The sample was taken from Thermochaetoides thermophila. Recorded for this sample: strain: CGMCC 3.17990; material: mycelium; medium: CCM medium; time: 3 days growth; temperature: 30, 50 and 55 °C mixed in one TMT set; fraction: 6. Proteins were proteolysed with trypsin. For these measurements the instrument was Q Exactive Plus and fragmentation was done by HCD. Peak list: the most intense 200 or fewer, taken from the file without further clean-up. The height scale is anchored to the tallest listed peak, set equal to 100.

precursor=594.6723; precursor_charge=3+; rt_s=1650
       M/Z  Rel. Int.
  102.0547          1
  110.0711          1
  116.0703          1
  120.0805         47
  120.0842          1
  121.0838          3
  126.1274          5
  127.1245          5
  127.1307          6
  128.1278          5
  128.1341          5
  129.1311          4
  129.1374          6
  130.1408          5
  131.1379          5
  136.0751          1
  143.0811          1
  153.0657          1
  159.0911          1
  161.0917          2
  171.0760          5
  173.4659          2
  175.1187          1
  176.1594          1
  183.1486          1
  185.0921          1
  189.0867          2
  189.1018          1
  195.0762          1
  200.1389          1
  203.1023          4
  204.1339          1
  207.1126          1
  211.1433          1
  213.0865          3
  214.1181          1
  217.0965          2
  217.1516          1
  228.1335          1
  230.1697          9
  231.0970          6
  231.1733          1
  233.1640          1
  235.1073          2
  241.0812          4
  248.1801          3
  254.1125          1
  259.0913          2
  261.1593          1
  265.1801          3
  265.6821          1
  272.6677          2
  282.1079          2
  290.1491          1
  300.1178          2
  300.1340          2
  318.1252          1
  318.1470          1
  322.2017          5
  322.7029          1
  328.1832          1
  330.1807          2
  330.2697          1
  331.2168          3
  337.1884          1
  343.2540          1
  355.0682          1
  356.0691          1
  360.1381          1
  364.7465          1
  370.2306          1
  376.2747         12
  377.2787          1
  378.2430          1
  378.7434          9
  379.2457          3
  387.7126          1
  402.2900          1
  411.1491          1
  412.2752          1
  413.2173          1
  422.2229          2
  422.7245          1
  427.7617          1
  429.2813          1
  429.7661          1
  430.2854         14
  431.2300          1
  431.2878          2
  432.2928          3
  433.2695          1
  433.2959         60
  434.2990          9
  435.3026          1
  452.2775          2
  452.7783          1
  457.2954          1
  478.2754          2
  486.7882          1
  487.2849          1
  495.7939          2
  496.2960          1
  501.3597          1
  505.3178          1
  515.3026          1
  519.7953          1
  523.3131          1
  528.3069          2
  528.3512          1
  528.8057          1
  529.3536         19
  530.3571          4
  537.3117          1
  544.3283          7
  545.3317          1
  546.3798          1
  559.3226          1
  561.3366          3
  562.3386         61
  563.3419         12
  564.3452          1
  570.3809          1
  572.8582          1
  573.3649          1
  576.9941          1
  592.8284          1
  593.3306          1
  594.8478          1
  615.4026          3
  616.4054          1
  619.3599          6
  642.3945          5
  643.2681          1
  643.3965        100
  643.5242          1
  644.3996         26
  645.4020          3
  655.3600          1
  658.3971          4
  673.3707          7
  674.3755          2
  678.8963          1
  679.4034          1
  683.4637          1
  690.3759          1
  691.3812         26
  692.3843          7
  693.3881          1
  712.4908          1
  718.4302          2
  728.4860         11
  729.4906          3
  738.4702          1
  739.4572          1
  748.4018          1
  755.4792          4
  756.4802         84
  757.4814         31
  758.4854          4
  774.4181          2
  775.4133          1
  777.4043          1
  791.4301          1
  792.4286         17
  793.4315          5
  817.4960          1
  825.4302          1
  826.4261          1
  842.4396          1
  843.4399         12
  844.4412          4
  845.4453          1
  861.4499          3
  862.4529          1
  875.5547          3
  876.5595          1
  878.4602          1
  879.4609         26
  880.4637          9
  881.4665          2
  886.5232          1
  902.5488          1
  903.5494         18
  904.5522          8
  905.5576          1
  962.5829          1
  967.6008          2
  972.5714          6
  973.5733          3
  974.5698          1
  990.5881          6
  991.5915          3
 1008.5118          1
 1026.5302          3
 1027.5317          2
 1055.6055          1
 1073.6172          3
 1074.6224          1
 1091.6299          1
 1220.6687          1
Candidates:
1. (+229.16)-TVVNLFSTEEGK(+229.16) | confident
Elemental formula: C74[13C]8H134N16[15N]2O25
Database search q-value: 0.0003
Source protein: Putative ubiquitin binding protein (CTHT_0004050, G0RZS8)
What each peak is: 102.0547 imm E; 120.0805 imm F; 121.0838 imm F M+1; 126.1274 tag reporter; 127.1245 tag reporter; 127.1307 tag reporter; 128.1278 tag reporter; 128.1341 tag reporter; 129.1311 tag reporter; 129.1374 tag reporter; 130.1408 tag reporter; 131.1379 tag reporter; 161.0917 ST-CO internal; 171.0760 ST-H2O internal; 189.0867 ST internal; 200.1389 NL-CO internal; 203.1023 TE-CO internal; 207.1126 FS-CO internal; 213.0865 TE-H2O internal; 214.1181 VN internal; 217.0965 FS-H2O internal; 217.1516 y2 2+; 228.1335 NL internal; 230.1697 intact tag; 231.0970 TE internal; 231.1733 intact tag M+1; 233.1640 LF-CO internal; 235.1073 FS internal; 241.0812 EE-H2O internal; 259.0913 EE internal; 261.1593 LF internal; 272.6677 y3-H2O 2+; 331.2168 b1; 337.1884 y4-H2O 2+; 360.1381 TEE internal; 376.2747 y1; 377.2787 y1 M+1; 387.7126 y5-H2O 2+; 402.2900 a2; 412.2752 b2-H2O; 430.2854 b2; 431.2300 y6-H2O 2+; 431.2878 b2 M+1; 433.2959 y2; 434.2990 y2 M+1; 435.3026 y2 M+2; 501.3597 a3; 529.3536 b3; 530.3571 b3 M+1; 544.3283 y3-H2O; 545.3317 y3-H2O M+1; 562.3386 y3; 563.3419 y3 M+1; 564.3452 y3 M+2; 615.4026 a4; 616.4054 a4 M+1; 643.3965 b4; 644.3996 b4 M+1; 645.4020 b4 M+2; 673.3707 y4-H2O; 674.3755 y4-H2O M+1; 691.3812 y4; 692.3843 y4 M+1; 693.3881 y4 M+2; 728.4860 a5; 729.4906 a5 M+1; 738.4702 b5-H2O; 739.4572 b5-NH3; 756.4802 b5; 757.4814 b5 M+1; 758.4854 b5 M+2; 774.4181 y5-H2O; 792.4286 y5; 793.4315 y5 M+1; 861.4499 y6-H2O; 862.4529 y6-H2O M+1; 875.5547 a6; 876.5595 a6 M+1; 879.4609 y6; 880.4637 y6 M+1; 881.4665 y6 M+2; 886.5232 b6-NH3; 903.5494 b6; 904.5522 b6 M+1; 905.5576 b6 M+2; 962.5829 a7; 972.5714 b7-H2O; 973.5733 b7-H2O M+1; 974.5698 b7-H2O M+2; 990.5881 b7; 991.5915 b7 M+1; 1008.5118 y7-H2O; 1026.5302 y7; 1027.5317 y7 M+1; 1073.6172 b8-H2O; 1074.6224 b8-H2O M+1; 1091.6299 b8; 1220.6687 b9
Likely co-fragmented peptide: (+229.16)-SEIVVPIVVGGEK(+229.16), charge 3, m/z 595.37; its peaks: 505.3178 y2; 619.3599 y4; 658.3971 b4; 718.4302 y5; 817.4960 y6; 967.6008 b7